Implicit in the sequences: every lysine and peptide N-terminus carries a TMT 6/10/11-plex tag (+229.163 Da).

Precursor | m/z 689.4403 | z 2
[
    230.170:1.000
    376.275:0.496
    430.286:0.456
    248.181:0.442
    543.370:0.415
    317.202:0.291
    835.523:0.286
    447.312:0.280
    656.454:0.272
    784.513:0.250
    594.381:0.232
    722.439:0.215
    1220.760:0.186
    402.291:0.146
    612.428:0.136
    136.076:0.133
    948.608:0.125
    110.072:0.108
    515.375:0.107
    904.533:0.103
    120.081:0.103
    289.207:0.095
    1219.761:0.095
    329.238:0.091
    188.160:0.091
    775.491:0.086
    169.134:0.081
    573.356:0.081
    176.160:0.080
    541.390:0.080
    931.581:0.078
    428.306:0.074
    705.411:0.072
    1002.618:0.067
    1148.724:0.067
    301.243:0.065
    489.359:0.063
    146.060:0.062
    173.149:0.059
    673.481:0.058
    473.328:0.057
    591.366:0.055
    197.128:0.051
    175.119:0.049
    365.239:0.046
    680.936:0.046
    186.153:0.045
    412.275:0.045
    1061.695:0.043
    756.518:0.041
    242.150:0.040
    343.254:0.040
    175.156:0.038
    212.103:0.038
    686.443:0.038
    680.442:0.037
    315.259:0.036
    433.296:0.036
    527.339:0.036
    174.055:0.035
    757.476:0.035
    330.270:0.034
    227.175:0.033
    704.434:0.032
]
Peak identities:
mz,ion
376.275,y1 +K
447.312,y2 +A
594.381,y3 +F
722.439,y4 +Q
835.523,y5 +L
948.608,y6 +I
1061.695,y7 +L
317.202,b1 +S
430.286,b2 +L
543.370,b3 +I
656.454,b4 +L
784.513,b5 +Q
931.581,b6 +F
1002.618,b7 +A
704.434,y4-H2O
705.411,y4-NH3
412.275,b2-H2O
289.207,a1
402.291,a2
515.375,a3
756.518,a5
680.442,prec-H2O²⁺
680.936,prec-NH3²⁺
227.175,internal LI
242.150,internal LQ
120.081,Imm-F
230.170,intact tag
Peptide candidates:
* SLILQFAK (prob. 99%)
Chemical formula: C60[13C]8H114N12[15N]2O15
Matched intensity: 65%
Cleavages seen: 7 of 7
Protein match: 6-phosphofructo-2-kinase/fructose-2,6-biphosphatase 1 (PFKFB1, A0A9L0TT49)

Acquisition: This sample is of Equus caballus origin. Enzyme used for proteolysis: trypsin. The measurements were made on Q Exactive HF.